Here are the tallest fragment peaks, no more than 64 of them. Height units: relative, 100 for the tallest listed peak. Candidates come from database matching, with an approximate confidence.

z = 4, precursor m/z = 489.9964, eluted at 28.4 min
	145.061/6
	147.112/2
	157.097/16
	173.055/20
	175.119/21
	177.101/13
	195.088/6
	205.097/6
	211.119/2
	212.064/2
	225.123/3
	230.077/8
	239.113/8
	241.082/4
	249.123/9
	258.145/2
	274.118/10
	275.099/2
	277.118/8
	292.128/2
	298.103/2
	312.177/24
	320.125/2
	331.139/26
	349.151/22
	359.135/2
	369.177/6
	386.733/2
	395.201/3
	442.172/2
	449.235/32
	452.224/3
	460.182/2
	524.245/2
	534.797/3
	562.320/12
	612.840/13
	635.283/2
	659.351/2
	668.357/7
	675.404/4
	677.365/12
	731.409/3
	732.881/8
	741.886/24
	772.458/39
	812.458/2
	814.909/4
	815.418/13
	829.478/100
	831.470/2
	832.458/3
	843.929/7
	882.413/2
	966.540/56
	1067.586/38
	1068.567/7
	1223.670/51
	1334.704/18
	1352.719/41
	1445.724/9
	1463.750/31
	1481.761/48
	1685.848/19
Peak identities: none made
Possible peptides: unassigned

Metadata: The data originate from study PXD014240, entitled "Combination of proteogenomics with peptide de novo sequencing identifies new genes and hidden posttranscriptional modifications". Derived from Sordaria macrospora. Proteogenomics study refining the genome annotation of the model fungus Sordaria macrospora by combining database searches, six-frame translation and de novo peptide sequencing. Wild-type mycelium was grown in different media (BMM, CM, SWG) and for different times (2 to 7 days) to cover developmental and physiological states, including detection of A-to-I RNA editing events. Recorded for this sample: strain: R19027 (wild type); genotype: wild type; genome: PRJNA391581; material: mycelium; time: 7 days; medium: BMM liquid medium; method: trypsin digestion, pH 8. Protease used: trypsin.